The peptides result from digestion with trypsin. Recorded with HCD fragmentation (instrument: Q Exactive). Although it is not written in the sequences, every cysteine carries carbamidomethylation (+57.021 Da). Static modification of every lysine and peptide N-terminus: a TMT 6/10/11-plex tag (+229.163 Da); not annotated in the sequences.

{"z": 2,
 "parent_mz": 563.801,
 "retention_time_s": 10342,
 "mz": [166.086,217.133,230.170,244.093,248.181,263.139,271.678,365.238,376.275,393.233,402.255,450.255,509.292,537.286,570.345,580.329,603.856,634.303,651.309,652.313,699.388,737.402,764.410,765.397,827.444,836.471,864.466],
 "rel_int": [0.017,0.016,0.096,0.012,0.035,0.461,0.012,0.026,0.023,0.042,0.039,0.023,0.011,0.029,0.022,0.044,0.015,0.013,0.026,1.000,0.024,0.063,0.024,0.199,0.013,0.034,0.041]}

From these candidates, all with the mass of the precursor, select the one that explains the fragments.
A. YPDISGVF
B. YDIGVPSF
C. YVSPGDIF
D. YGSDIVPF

D
Ion matches (b and y): 2 for A, 2 for B, 2 for C and 8 for D.

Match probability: 99%
Peak identities:
| m/z | ion |
|---|---|
| 166.086 | y1 +F |
| 263.139 | y2 +P |
| 393.233 | b1 +Y |
| 450.255 | b2 +G |
| 537.286 | b3 +S |
| 652.313 | b4 +D |
| 765.397 | b5 +I |
| 864.466 | b6 +V |
| 634.303 | b4-18 |
| 365.238 | a1 |
| 509.292 | a3 |
| 737.402 | a5 |
| 836.471 | a6 |
| 230.170 | cleaved tag |